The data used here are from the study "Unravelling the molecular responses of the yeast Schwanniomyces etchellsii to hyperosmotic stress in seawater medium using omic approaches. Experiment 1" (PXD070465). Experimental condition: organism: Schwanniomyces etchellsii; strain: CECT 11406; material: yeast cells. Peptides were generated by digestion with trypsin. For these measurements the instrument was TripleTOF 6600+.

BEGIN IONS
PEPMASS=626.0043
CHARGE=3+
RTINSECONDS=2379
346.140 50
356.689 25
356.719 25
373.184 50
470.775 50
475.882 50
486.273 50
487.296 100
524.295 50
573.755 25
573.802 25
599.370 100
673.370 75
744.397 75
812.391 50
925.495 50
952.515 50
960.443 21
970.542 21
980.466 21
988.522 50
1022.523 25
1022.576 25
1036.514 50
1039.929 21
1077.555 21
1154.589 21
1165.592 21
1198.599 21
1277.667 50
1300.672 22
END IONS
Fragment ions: 487.296 y4+, 673.370 y6+, 744.397 y7+, 1036.514 y9+, 1277.667 y11+, 486.273 b5+, 599.370 b6+, 952.515 b9-NH3+, 1300.672 b12-H2O+
Candidate: LLGAMIIQEYADAALQR
How sure: highly likely
Competing matches: none found
Molecular formula: C83H138N22O25S | Calculated mass: 1874.9924 Da | Mass error: -0.7 ppm | Explained intensity: 44% | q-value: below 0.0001